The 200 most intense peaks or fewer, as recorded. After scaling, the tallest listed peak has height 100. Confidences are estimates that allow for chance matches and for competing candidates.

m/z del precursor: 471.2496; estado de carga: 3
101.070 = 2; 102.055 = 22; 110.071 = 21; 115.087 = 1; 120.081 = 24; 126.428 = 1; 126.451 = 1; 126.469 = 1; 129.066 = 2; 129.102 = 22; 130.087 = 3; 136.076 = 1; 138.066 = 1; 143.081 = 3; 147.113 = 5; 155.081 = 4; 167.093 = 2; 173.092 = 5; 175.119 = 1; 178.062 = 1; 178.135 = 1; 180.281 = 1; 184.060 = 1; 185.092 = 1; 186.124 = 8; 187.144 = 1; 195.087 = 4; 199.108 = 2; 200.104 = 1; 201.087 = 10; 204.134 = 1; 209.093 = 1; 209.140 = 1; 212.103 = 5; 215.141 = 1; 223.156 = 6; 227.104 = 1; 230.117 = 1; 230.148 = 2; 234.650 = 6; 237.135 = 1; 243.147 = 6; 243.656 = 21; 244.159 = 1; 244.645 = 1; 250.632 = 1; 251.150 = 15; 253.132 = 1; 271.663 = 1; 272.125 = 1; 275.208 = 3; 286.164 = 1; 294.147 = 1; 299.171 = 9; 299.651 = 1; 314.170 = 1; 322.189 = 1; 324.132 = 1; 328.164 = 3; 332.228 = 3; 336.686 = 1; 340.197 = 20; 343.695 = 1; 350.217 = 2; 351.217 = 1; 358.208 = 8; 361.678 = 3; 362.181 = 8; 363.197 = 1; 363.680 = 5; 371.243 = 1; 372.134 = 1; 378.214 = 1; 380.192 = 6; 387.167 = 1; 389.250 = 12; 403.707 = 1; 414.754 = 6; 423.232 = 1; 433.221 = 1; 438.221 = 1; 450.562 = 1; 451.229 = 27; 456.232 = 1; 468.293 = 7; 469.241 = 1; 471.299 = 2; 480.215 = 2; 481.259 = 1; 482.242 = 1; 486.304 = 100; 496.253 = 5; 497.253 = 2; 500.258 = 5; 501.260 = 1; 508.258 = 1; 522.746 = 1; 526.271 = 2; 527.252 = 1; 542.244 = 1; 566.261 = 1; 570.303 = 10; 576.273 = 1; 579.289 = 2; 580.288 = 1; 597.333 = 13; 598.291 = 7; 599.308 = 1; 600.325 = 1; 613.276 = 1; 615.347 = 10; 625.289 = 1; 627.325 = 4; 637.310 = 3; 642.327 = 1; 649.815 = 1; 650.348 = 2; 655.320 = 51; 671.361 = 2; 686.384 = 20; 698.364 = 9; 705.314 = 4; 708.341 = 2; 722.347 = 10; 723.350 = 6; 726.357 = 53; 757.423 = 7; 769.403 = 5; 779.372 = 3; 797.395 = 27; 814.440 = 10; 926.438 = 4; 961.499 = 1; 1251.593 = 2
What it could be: {"HLEAFGAAEPGGKK": 0.99}
Chemical formula: C63H98N18O19
Theoretical neutral mass: 1410.7256 Da
Precursor error: +1.0 ppm
Intensity explained: 81%
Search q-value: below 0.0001
Source protein: ribose-phosphate diphosphokinase (SMACR_03966, A0A8S8ZYG5)
Location: 439-452
Species: Sordaria macrospora
Order taken from the database: H1-L2
Ion assignments: y5 486.304; b7 726.357; b6 655.320; b8 797.395; b4 451.229; F immonium 120.081; E immonium 102.055; y1-H2O 129.102; H immonium 110.071; y5 2+ 243.656; y7 686.384; int. PGGK 340.197; b2 251.150; y6-H2O 597.333; y4 389.250; y6 615.347; int. EA 201.087; y9 814.440; a7 698.364; y6-H2O 2+ 299.171; int. GK 186.124; b3-H2O 362.181; y8 757.423; a2 223.156; int. GGK 243.147; b3 380.192; int. EA-CO 173.092; b7 2+ 363.680; y1 147.113; int. PGG 212.103; a8 769.403; a6 627.325; int. PG 155.081; b9 926.438; int. AA 143.081; b6-H2O 637.310; y1-NH3 130.087; y2 275.208; y3 332.228; b6 2+ 328.164; int. GA-CO 101.070; int. EP-CO 199.108; int. GA 129.066; b7-H2O 708.341; int. LEA 314.170; b4-H2O 433.221; int. AA-CO 115.087; y7 2+ 343.695; b5 2+ 299.651; y4-H2O 371.243; int. AAE 272.125; a4 423.232; int. GAA 200.104; y10 2+ 481.259; int. EP-H2O 209.093; int. EP 227.104; y5 2+ iso1 244.159

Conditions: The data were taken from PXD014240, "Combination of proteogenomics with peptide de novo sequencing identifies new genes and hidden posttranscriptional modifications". The biological source of the sample is Sordaria macrospora. Sample conditions: strain: R19027 (wild type); genotype: wild type; genome: PRJNA391581; material: mycelium; time: 7 days; medium: BMM liquid medium; method: trypsin digestion, pH 8. Proteins were digested with trypsin.